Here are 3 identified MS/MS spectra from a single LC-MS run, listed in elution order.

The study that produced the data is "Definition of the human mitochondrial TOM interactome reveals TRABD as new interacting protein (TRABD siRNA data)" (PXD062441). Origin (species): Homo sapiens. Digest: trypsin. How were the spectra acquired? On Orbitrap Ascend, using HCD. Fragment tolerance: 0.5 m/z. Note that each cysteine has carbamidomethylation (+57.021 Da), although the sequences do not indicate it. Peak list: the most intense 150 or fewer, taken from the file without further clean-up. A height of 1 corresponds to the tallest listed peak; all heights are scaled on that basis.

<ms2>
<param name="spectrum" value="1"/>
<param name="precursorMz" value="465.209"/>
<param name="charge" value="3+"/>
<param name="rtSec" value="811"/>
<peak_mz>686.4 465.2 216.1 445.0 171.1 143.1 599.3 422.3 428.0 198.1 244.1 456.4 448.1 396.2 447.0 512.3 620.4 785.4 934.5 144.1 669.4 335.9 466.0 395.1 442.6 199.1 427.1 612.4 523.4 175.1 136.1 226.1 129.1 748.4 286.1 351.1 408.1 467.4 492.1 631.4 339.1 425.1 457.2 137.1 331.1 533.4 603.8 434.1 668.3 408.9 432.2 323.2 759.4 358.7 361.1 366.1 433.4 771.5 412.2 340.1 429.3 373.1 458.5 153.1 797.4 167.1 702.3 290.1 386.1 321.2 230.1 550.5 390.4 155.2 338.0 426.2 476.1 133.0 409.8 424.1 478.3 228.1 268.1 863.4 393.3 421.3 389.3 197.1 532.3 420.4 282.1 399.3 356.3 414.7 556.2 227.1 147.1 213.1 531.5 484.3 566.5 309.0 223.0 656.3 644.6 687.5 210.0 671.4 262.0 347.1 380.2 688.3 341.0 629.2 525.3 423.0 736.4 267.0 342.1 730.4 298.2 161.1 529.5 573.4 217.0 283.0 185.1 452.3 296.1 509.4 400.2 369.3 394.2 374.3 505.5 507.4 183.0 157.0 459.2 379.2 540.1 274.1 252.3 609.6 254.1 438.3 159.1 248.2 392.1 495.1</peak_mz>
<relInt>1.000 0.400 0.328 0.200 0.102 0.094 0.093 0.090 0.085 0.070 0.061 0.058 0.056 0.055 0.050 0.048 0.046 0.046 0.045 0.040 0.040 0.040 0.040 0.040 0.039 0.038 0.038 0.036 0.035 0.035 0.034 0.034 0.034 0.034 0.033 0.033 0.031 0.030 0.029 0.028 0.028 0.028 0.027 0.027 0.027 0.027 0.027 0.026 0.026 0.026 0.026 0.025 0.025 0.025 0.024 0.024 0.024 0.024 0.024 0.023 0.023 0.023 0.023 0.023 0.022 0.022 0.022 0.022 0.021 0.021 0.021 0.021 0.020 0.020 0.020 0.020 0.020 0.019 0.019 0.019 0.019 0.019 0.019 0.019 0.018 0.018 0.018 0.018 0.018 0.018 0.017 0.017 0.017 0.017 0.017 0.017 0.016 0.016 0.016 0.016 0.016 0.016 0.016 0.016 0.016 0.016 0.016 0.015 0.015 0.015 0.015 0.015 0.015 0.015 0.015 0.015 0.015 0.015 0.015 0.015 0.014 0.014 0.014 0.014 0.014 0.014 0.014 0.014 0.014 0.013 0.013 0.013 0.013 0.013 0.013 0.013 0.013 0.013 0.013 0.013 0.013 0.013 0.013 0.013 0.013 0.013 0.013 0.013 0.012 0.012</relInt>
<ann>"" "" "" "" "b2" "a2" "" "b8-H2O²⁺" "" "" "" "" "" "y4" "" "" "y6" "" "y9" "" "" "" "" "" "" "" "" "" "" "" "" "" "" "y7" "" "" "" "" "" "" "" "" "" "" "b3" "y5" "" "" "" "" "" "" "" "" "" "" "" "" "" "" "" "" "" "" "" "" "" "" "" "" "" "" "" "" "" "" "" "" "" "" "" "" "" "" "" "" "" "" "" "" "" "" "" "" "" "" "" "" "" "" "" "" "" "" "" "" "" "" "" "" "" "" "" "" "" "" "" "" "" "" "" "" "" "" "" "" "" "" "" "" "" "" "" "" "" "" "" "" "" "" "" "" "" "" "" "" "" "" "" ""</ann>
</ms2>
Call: AVCEADQSHGGPR(+10)
Probability correct: 90%

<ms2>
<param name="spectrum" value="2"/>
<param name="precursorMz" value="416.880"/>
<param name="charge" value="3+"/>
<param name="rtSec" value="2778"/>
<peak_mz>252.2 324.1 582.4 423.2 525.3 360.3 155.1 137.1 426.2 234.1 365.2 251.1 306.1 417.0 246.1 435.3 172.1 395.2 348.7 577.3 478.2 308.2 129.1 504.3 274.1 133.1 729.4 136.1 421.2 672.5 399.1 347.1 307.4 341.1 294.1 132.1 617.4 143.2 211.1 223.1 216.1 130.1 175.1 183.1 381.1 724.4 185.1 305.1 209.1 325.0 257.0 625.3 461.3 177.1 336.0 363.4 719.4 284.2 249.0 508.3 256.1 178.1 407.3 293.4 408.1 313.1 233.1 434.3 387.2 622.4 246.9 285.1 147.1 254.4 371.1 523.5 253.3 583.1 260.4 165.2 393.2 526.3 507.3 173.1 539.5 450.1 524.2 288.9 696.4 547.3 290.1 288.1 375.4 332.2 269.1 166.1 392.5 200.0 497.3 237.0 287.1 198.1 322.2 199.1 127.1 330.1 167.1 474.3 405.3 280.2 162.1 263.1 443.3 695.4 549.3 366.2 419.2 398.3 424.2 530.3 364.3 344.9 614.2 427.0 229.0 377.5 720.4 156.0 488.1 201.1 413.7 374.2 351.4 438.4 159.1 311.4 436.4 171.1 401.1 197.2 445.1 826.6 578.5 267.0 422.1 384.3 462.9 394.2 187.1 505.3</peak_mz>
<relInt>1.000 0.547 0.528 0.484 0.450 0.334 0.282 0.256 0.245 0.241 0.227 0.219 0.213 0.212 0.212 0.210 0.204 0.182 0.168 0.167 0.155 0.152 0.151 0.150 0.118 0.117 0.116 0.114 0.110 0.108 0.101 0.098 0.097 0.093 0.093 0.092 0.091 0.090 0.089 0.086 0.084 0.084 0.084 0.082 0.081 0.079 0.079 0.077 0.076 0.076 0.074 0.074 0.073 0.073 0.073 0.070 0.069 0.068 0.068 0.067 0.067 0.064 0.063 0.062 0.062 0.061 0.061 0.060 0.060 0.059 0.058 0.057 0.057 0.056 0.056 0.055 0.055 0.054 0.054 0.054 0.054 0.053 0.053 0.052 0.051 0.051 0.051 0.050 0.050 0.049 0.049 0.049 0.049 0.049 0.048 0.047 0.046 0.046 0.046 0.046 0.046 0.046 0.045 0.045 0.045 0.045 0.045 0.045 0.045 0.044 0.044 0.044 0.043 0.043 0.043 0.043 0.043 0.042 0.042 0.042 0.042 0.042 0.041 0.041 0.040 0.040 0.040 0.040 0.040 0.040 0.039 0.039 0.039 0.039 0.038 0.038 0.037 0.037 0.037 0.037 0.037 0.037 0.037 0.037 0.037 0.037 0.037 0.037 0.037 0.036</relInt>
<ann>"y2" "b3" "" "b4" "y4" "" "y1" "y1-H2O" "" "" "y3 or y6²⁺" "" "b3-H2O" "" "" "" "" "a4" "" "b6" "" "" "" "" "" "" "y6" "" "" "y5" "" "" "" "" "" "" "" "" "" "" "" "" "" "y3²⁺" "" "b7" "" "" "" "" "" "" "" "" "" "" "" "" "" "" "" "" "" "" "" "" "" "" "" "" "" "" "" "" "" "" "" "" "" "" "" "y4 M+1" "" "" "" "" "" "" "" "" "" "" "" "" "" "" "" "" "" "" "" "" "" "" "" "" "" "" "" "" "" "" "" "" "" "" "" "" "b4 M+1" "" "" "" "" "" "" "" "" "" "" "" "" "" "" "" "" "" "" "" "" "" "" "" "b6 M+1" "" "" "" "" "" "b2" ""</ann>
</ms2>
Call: GEHVPGFCLPK(+8)
Probability correct: 99%

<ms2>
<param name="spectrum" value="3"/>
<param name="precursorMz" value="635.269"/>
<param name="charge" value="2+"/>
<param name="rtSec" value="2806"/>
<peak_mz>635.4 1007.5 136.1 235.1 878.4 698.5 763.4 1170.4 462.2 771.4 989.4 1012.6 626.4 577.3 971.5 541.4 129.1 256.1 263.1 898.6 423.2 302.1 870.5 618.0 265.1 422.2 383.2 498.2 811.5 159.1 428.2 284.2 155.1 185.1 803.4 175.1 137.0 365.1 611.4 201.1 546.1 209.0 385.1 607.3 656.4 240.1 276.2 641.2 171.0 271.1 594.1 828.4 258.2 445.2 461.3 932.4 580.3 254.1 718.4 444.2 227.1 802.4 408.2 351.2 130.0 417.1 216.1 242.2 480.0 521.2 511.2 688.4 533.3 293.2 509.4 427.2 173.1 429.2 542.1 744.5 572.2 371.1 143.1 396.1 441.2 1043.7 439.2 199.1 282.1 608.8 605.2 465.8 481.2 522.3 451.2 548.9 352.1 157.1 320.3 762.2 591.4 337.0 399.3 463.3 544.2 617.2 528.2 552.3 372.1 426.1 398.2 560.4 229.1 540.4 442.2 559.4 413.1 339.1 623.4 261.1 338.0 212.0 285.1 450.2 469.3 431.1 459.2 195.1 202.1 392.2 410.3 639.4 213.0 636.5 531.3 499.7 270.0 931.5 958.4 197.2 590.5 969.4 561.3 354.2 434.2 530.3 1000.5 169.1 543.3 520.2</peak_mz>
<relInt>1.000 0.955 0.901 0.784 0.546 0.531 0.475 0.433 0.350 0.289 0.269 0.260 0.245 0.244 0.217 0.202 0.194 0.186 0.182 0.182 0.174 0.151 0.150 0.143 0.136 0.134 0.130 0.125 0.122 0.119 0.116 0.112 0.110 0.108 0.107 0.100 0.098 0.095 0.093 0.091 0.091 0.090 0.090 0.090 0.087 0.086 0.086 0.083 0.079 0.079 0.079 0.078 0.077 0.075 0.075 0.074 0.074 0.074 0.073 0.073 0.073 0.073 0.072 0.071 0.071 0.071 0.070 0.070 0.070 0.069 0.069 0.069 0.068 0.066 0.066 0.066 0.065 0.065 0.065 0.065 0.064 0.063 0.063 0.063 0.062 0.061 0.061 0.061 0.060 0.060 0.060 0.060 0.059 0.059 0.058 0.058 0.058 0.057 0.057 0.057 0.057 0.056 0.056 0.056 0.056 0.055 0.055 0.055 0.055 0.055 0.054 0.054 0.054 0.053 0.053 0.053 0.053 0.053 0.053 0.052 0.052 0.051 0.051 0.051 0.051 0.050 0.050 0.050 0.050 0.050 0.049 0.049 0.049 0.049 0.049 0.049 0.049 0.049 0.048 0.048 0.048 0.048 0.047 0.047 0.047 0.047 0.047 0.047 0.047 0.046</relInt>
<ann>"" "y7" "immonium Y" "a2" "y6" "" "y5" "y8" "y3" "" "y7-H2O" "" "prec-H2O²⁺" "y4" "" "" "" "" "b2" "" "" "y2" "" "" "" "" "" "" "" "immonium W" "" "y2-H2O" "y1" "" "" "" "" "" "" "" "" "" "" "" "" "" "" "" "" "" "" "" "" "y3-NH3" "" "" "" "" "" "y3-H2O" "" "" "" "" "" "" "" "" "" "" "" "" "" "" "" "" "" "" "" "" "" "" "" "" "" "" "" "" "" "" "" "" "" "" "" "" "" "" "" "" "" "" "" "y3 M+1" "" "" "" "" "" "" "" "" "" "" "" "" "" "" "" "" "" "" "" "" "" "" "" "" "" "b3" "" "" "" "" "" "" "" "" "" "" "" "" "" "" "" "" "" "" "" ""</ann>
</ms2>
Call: VYEDWDCFK(+8)
Probability correct: 99%